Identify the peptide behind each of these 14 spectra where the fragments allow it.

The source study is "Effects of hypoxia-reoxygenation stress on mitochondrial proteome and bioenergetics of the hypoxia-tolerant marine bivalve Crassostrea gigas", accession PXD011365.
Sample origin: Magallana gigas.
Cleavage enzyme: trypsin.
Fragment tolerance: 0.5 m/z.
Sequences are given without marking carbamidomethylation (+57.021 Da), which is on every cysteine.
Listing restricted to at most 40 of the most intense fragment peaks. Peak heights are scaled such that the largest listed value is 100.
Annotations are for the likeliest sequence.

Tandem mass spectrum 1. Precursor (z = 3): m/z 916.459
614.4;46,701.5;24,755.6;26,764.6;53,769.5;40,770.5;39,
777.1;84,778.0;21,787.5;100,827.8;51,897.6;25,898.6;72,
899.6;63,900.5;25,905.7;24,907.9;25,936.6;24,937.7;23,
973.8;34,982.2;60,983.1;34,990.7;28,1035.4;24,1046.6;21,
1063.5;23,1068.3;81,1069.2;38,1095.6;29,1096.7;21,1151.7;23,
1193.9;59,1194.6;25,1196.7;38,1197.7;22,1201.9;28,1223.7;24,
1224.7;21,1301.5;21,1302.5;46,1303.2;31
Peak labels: -
Sequences that fit: unassigned

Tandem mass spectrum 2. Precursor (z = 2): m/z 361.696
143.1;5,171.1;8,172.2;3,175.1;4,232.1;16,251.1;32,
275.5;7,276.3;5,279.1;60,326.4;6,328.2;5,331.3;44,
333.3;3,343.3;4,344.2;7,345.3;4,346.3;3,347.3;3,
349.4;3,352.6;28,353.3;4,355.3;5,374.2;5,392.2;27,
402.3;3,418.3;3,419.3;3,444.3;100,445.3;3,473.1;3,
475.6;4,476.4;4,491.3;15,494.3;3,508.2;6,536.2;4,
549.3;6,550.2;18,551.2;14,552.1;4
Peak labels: -
Sequences that fit: unknown

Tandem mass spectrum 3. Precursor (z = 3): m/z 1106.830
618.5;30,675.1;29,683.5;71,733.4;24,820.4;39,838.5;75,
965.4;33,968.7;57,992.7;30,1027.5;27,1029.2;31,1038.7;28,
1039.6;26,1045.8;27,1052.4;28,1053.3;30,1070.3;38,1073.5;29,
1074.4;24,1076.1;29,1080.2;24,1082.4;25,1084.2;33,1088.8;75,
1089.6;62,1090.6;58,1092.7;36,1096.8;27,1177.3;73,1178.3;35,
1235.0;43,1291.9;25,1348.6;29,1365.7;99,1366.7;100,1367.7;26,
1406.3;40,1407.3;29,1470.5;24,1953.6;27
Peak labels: -
Sequences that fit: no confident match

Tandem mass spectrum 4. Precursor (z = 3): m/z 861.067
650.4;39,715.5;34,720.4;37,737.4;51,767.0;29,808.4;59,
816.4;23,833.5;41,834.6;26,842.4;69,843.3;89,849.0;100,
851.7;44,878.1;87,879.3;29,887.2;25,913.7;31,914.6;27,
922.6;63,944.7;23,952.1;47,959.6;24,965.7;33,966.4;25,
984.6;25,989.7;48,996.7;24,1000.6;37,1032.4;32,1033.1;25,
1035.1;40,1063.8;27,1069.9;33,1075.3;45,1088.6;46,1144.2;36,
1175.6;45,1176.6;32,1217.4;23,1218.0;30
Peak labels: -
Sequences that fit: unknown

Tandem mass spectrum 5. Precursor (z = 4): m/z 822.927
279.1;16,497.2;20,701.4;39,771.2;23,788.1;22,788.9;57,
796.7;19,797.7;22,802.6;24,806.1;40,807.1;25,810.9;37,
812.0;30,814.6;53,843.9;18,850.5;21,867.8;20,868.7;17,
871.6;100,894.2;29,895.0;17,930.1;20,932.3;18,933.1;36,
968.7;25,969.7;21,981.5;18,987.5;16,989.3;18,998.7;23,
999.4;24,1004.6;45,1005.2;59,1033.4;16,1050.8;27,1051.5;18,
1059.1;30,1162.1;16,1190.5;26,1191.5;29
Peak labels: -
Sequences that fit: none found

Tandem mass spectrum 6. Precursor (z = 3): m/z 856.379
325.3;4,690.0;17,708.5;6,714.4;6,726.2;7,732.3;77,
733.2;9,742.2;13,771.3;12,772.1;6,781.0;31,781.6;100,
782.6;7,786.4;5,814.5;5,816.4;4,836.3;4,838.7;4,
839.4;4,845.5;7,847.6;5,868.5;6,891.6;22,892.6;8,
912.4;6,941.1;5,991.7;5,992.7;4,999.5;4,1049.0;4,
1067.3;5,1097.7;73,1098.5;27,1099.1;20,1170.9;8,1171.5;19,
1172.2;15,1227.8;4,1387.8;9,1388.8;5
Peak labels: 690.0 -> y11++, 732.3 -> y19+++, 781.0 -> y20+++, 786.4 -> b7, 891.6 -> y15++, 941.1 -> y16++, 991.7 -> y17++, 1049.0 -> y18++, 1097.7 -> y19++, 1170.9 -> y20++, 1227.8 -> y21++
Sequences that fit: {"ILFPDTVGCADPDICERECGSR": 0.90}
Mods: only the fixed ones | Monoisotopic mass: 2566.1250 Da | Intensity explained: 43% | Stretches of unproven order: G8-D11, P12-R22

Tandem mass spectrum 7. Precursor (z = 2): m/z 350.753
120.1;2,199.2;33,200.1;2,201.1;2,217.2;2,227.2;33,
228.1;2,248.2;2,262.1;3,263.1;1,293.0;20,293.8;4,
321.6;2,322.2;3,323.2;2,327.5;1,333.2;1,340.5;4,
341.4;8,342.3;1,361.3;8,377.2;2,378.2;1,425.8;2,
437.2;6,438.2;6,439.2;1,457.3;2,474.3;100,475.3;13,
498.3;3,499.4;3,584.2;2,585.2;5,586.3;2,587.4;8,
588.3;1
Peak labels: -
Sequences that fit: none found

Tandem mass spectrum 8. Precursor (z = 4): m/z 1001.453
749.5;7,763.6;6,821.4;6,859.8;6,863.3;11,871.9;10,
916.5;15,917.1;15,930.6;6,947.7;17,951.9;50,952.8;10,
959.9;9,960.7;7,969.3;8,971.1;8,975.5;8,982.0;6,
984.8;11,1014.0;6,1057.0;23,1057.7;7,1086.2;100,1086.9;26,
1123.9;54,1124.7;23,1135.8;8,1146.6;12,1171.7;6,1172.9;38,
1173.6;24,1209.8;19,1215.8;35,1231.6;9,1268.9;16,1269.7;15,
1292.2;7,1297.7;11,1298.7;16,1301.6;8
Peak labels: -
Sequences that fit: unassigned

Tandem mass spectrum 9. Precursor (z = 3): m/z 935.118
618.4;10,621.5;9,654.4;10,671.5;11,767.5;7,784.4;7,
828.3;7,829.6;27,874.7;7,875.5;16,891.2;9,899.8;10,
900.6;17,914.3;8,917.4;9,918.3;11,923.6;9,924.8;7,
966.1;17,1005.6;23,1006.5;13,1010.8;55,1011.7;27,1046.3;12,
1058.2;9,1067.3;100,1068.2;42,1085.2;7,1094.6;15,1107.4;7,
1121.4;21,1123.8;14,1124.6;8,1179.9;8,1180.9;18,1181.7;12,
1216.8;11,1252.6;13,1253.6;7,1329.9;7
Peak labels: -
Sequences that fit: no reliable match

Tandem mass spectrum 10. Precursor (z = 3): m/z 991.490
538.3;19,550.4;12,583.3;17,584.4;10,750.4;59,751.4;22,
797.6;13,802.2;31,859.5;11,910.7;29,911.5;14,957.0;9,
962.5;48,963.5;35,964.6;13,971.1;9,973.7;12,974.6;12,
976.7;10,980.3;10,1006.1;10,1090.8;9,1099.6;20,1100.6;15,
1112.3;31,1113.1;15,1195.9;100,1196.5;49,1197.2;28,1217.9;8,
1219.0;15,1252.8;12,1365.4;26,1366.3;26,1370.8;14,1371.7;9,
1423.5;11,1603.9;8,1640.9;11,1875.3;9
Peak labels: -
Sequences that fit: not identified

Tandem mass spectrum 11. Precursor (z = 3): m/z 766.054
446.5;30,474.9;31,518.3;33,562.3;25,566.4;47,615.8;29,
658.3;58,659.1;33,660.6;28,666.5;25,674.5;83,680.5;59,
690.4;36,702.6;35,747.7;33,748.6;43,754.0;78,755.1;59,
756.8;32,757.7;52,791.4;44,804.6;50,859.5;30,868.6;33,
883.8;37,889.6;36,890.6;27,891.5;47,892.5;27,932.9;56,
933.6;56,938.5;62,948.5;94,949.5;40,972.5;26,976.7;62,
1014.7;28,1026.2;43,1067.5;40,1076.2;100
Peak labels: -
Sequences that fit: unknown

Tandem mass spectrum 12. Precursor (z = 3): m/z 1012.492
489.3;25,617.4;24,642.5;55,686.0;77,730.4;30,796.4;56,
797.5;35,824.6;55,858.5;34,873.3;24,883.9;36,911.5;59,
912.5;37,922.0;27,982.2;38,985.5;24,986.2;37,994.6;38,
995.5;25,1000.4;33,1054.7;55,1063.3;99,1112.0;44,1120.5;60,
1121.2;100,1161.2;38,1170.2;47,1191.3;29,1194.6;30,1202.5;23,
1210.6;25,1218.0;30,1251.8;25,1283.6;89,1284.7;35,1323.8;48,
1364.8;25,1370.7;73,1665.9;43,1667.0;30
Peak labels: -
Sequences that fit: unassigned

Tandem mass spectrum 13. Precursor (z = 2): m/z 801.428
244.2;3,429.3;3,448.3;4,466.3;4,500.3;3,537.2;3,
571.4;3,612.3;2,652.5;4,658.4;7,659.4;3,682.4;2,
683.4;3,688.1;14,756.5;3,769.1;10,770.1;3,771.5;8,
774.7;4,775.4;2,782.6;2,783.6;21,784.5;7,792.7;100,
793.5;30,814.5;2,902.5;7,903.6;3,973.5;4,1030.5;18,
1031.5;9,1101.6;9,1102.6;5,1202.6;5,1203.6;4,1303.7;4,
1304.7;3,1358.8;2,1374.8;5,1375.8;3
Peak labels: 571.4 -> y5, 771.5 -> b7-NH3, 792.7 -> parent-H2O++, 814.5 -> y7, 1030.5 -> y9
Sequences that fit: {"KNKNSSEENITPIK": 0.60}

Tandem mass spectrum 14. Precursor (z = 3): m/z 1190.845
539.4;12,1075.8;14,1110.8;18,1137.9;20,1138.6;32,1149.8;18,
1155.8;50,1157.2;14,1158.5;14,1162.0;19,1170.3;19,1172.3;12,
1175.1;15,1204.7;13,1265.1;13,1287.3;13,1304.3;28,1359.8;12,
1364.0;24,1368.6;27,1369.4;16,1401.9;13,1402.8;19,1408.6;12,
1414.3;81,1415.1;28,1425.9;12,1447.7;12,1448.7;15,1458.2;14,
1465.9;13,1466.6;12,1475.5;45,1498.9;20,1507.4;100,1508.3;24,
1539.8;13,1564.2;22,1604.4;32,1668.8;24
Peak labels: -
Sequences that fit: unassigned